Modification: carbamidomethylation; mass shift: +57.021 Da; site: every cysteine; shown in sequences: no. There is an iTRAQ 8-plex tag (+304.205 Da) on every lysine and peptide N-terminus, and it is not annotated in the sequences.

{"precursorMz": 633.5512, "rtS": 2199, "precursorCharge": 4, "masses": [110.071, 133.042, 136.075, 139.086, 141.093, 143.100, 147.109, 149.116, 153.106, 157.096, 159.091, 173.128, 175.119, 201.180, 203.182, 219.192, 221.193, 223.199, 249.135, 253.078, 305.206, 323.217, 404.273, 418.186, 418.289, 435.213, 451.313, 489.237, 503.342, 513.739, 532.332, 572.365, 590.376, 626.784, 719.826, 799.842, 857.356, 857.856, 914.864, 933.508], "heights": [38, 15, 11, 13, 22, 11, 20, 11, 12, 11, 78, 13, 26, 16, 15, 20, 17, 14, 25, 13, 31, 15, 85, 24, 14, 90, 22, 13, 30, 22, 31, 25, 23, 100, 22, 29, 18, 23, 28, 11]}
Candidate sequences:
1. VVSLDDCWPEHERDEQGR	confident
Chemical formula: C99[13C]7H163N32[15N]O37S; Calculated mass: 2530.1814 Da; Precursor error: -2.2 ppm; Share of listed intensity explained: 50%; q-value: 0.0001; From protein: Alpha-galactosidase (C7M84_008819, A0A3R7M4M2); Protein's organism: Penaeus vannamei; Precursor neutral mass: 2530.176 Da; Stretches of unproven order: V1-V2, P9-E10, H11-D14, E15-G17
Matched peaks: y10++ at 626.784; imm W at 159.091; imm H at 110.071; b2+ at 503.342; y12++ at 799.842; y14++ at 914.864; y1+ at 175.119; b3-H2O+ at 572.365; y10+++ at 418.186; b3+ at 590.376; y13++ iso1 at 857.856; y11++ at 719.826; y8++ at 513.739; y13++ at 857.356; imm C(cam) at 133.042; y4+ at 489.237; b6+ at 933.508

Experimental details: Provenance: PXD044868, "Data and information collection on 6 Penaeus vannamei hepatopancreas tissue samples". Organism(s): Penaeus vannamei. Recorded for this sample: material: hepatopancreas; treatment: white spot syndrome virus infection; time: 12 h post infection. Protease used: trypsin. Note that the instrument was Q Exactive HF.